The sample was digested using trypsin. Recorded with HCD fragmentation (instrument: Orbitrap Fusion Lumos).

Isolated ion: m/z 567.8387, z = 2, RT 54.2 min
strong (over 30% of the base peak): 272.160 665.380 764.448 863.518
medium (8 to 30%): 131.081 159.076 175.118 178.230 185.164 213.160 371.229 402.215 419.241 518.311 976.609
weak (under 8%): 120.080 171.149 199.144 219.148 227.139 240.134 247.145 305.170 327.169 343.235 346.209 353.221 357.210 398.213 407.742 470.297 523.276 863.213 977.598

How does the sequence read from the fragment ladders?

A precursor at m/z 567.8387 with charge 2+ means a neutral mass of 1133.663 Da.

y series, C-terminal end first, starting from the mass of water plus a proton (19.018):
y1 175.118: +156.100 = R
y3 419.241: +244.123 = a gap that fits F + P, or L/I + M (order open)
y4 518.311: +99.070 = V
y5 665.380: +147.069 = F
y6 764.448: +99.068 = V
y7 863.518: +99.070 = V
y8 976.609: +113.091 = L/I
Remainder from the last y ion to MH+: 158.06 = a gap that fits A + S, or G + T (order open)

The b series goes from the N-terminus, and its starting value is a proton (1.007):
b2 159.076: +158.069 = a gap that fits A + S, or G + T (order open)
b3 272.160: +113.084 = L/I
b4 371.229: +99.069 = V
b5 470.297: +99.068 = V

Combined: (158.069 Da)LVVFV(244.123 Da)R. These steps give only the mass of each gap. L stands for leucine or isoleucine, which have the same mass.

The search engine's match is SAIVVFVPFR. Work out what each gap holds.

SA accounts for the 158.069 gap (calc. 158.069).
PF accounts for the 244.123 gap (calc. 244.121).
Its calculated mass is 1133.660 Da, and the precursor gives 1133.663.

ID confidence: firm
Peaks accounted for:
y1: 175.12
y3: 419.24
y4: 518.31
y5: 665.38
y6: 764.45
y7: 863.52
y8: 976.61
b2: 159.08
b3: 272.16
b4: 371.23
b5: 470.30
y3-NH3: 402.22
b4-H2O: 353.22
a2: 131.08
a4: 343.24
VV-CO internal: 171.15
IV-CO internal: 185.16
VV internal: 199.14
IV internal: 213.16
VF-CO internal: 219.15
VF internal: 247.15
Imm-F: 120.08